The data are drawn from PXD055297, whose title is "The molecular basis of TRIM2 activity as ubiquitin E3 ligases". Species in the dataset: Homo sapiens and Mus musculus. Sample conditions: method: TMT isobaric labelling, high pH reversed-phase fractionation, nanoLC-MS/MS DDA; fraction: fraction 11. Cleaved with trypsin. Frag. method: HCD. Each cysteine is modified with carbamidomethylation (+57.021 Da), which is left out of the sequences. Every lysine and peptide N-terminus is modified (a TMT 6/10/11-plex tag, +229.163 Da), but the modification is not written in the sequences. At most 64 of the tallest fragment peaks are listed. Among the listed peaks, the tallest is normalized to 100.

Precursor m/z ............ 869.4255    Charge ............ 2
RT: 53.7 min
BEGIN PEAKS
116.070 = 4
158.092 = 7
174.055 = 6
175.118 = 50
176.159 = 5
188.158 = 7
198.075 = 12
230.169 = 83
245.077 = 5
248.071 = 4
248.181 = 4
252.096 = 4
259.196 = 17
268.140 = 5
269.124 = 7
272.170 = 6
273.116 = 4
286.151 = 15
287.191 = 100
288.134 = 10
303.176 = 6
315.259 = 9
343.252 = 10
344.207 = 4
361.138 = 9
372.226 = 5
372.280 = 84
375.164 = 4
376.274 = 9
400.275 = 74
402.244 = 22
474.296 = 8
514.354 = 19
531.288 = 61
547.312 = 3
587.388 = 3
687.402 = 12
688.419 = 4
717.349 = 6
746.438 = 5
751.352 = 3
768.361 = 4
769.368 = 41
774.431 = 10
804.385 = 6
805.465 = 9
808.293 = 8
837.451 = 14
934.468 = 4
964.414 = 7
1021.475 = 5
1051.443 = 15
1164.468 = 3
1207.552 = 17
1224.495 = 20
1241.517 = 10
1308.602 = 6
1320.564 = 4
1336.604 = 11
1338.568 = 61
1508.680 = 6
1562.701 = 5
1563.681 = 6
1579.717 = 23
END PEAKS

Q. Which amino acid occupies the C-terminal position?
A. Arginine, written R.

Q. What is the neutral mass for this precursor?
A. 1736.836 Da. Working: subtract the proton mass 1.00728 from the m/z, then multiply by 2.

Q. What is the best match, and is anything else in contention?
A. GLPW(+3.99)SCSADEVQR, probability 90%

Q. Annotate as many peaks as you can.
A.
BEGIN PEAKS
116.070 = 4 ?
158.092 = 7 y1-NH3
174.055 = 6 ?
175.118 = 50 y1
176.159 = 5 ?
188.158 = 7 ?
198.075 = 12 ?
230.169 = 83 cleaved tag
245.077 = 5 internal DE
248.071 = 4 internal SC
248.181 = 4 ?
252.096 = 4 ?
259.196 = 17 a1
268.140 = 5 ?
269.124 = 7 ?
272.170 = 6 ?
273.116 = 4 ?
286.151 = 15 y2-NH3
287.191 = 100 b1
288.134 = 10 internal PW(+3.99)
303.176 = 6 y2
315.259 = 9 ?
343.252 = 10 ?
344.207 = 4 ?
361.138 = 9 ?
372.226 = 5 ?
372.280 = 84 a2
375.164 = 4 internal PW(+3.99)S
376.274 = 9 ?
400.275 = 74 b2
402.244 = 22 y3
474.296 = 8 ?
514.354 = 19 ?
531.288 = 61 y4
547.312 = 3 ?
587.388 = 3 ?
687.402 = 12 b4
688.419 = 4 ?
717.349 = 6 y6
746.438 = 5 a5
751.352 = 3 ?
768.361 = 4 ?
769.368 = 41 ?
774.431 = 10 b5
804.385 = 6 y7
805.465 = 9 ?
808.293 = 8 ?
837.451 = 14 ?
934.468 = 4 b6
964.414 = 7 y8
1021.475 = 5 ?
1051.443 = 15 y9
1164.468 = 3 ?
1207.552 = 17 b9
1224.495 = 20 y10-NH3
1241.517 = 10 y10
1308.602 = 6 a10
1320.564 = 4 y11-H2O
1336.604 = 11 b10
1338.568 = 61 y11
1508.680 = 6 ?
1562.701 = 5 ?
1563.681 = 6 ?
1579.717 = 23 ?
END PEAKS